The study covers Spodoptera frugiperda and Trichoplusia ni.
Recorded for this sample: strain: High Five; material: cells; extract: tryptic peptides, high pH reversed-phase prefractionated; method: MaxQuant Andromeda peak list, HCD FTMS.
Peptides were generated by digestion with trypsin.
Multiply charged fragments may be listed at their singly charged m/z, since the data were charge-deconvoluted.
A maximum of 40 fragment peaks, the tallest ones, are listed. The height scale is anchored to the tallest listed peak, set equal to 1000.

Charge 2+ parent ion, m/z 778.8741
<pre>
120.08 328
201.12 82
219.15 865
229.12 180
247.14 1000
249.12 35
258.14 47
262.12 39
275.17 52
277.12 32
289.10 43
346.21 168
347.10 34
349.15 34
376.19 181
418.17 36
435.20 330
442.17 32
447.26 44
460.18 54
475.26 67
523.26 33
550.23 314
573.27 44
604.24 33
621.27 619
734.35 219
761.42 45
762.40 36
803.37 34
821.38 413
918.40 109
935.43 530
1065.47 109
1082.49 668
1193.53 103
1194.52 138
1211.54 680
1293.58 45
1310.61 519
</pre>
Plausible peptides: {"VFVEFNSIADC[Carbamidomethyl]QK": "99%"}
Monoisotopic mass: 1555.7341 Da
Mass error: -0.3 ppm
Cleavages seen: 10 of 12
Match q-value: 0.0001
Precursor neutral mass: 1555.734 Da
Marked peaks: b2 (247.14), a2 (219.15), y10 (1211.54), y9 (1082.49), y5 (621.27), y8 (935.43), y11 (1310.61), y7 (821.38), y3 (435.20), immonium F (120.08), y4 (550.23), y6 (734.35), FVE internal (376.19), VE internal (229.12), b3 (346.21), y10-NH3 (1194.52), y8-NH3 (918.40), y9-NH3 (1065.47), y10-H2O (1193.53), SI internal (201.12), b4 (475.26), y2 (275.17), y2-NH3 (258.14), y11-NH3 (1293.58), a4 (447.26), C[Carbamidomethyl]Q internal (289.10), FN internal (262.12), y3-NH3 (418.17), EF-CO internal (249.12), FNS internal (349.15), ADC[Carbamidomethyl] internal (347.10), y7-H2O (803.37), FVEF internal (523.26), y5-NH3 (604.24), EF internal (277.12)